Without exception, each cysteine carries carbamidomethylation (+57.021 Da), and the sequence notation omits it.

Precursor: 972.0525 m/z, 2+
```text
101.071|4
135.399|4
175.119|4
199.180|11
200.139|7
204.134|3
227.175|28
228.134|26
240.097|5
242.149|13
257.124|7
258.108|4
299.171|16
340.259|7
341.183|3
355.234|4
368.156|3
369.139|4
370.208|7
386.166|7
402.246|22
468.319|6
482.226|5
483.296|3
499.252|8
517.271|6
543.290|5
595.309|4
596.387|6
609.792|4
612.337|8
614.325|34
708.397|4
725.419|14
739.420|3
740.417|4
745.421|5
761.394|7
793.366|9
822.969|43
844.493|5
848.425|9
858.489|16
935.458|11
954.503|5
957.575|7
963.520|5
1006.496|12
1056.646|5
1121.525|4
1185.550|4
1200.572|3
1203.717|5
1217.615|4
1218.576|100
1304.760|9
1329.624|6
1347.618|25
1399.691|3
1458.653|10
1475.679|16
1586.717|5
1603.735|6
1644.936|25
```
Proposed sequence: NLAPSGVTFVIVKNDALGK, 99%
Mods: none; Calculated mass: 1942.0888 Da; Mass error: +0.9 ppm; Matched intensity: 28%; Bonds covered: 9 of 18; Precursor neutral mass: 1942.090 Da
Explained peaks: 822.969 is y16^2, 228.134 is b2, 1644.936 is y16, 299.171 is b3, 858.489 is y17^2, 242.149 is int. ALG, 1304.760 is y12, 200.139 is a2, 957.575 is y9, 745.421 is y7, 1203.717 is y11, 1056.646 is y10, 844.493 is y8, 204.134 is y2, 341.183 is int. PSGV

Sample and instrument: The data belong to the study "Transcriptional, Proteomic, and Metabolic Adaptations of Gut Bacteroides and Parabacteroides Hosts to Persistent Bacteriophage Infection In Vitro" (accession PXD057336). Enzymatic digestion was performed using trypsin. Data were collected with HCD fragmentation on Orbitrap Exploris 480.